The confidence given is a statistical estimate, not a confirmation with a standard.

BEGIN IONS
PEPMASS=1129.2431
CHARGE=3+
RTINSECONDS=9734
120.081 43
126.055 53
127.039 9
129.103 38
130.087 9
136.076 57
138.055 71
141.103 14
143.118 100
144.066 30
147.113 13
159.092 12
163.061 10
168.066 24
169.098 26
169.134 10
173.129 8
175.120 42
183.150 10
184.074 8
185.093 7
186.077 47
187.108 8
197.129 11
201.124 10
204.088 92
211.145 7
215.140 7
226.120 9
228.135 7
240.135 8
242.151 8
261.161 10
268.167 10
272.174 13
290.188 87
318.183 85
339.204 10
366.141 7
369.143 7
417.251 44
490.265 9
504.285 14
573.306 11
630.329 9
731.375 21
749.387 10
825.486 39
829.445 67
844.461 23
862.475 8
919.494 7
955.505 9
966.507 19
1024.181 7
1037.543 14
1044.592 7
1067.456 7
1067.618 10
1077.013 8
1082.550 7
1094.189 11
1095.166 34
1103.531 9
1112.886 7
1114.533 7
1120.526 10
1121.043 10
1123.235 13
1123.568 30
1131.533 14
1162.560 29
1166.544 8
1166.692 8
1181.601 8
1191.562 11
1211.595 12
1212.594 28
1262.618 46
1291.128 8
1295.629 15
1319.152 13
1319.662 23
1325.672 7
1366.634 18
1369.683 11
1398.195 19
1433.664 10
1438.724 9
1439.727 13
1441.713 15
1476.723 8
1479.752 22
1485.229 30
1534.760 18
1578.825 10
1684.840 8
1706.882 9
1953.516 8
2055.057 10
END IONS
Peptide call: (cam)-IFVSSGTITVNDDSSVQVLAEEAHPLESIDR [fair, 65%]; else other [speculative, 35%]
Precursor neutral mass: 3384.707 Da
Peaks accounted for:
143.12: a(1)
290.19: a(2)
318.18: b(2)
829.45: y(7)
1262.62: y(23)++
417.25: b(3)
120.08: Imm-F
175.12: y(1)
1485.23: y(28)++
1123.57: p-NH3+++
1162.56: y(21)++
169.10: internal-VS-H2O
844.46: b(8)-H2O
1319.66: y(24)++ M+1
1479.75: y(13)
731.38: b(7)-H2O
966.51: y(8)
1398.20: y(26)++
1534.76: y(29)++
1295.63: y(11)
1441.71: y(27)++
504.29: b(4)
1037.54: y(9)
1439.73: b(27)-H2O++
1319.15: y(24)++
1123.24: p-H2O+++
197.13: internal-TI-H2O
1369.68: y(25)++
573.31: b(5)-H2O
749.39: b(7)
1578.83: y(14)
183.15: internal-PL-CO
201.12: internal-TV
490.27: y(4)
630.33: b(6)-H2O
1706.88: y(15)
187.11: internal-VS
862.48: b(8)
1476.72: y(28)-NH3++
173.13: internal-TV-CO
211.15: internal-PL
228.14: internal-VQ
215.14: internal-TI

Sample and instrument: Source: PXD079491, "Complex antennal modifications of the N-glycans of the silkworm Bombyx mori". Sample source (organism): Bombyx mori. Recorded for this sample: extract: HILIC glycopeptide enrichment, trypsin in-solution digest. The sample was digested using trypsin. These are HCD spectra acquired on Q Exactive HF.